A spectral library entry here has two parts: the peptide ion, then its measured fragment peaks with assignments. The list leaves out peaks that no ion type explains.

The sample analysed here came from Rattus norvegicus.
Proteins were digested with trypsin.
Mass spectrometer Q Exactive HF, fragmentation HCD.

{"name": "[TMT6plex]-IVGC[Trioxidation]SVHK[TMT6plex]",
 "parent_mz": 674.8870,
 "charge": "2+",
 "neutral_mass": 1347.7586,
 "Mz": [230.170, 343.255, 376.276, 442.323, 499.345, 513.335, 612.405, 699.438],
 "abundance": [98, 38, 100, 19, 14, 62, 17, 33],
 "ion": ["cleaved tag", "b1", "y1", "b2", "b3", "y2", "y3", "y4"]}
Assignment confidence: probable

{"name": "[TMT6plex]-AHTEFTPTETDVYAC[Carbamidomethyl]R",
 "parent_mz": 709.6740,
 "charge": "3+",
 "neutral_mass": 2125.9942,
 "Mz": [110.072, 120.081, 171.113, 175.119, 181.098, 199.108, 230.171, 261.156, 270.161, 325.677, 334.682, 406.186, 408.216, 438.267, 449.736, 458.742, 539.315, 544.226, 569.251, 606.273, 783.346, 815.426, 884.394, 898.462, 916.474, 1013.437, 1114.484, 1193.527, 1211.537],
 "abundance": [23, 30, 25, 29, 13, 21, 27, 19, 19, 32, 90, 17, 40, 39, 52, 23, 20, 13, 42, 23, 39, 49, 59, 37, 49, 47, 46, 14, 100],
 "ion": ["imm(H)", "imm(F)", "int(TP-CO)", "y1", "int(TP-H2O)", "int(TP)", "cleaved tag", "b3-H2O++", "b3++", "b4-H2O++", "b4++", "y3", "b5++", "b2", "b6-H2O++", "b6++", "b3", "int(PTETD)", "y4", "y10++", "y6", "b5", "y7", "b6-H2O", "b6", "y8", "y9", "y10-H2O", "y10"]}
Assignment confidence: secure

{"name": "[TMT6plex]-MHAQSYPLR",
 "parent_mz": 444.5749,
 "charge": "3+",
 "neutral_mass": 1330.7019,
 "Mz": [101.072, 110.072, 136.076, 175.119, 230.171, 249.639, 285.157, 288.200, 333.217, 349.187, 361.211, 368.229, 383.698, 385.255, 470.275, 498.270, 548.319, 569.307, 635.353, 746.384, 763.406],
 "abundance": [29, 100, 22, 51, 38, 54, 14, 11, 12, 25, 48, 23, 18, 58, 16, 71, 21, 34, 71, 24, 22],
 "ion": ["imm(Q)", "imm(H)", "imm(Y)", "y1", "cleaved tag", "b2++", "b3++", "y2", "a1", "b4++", "b1", "y3-NH3", "b5-H2O++", "y3", "a2", "b2", "y4", "b3", "y5", "y6-NH3", "y6"]}
Assignment confidence: secure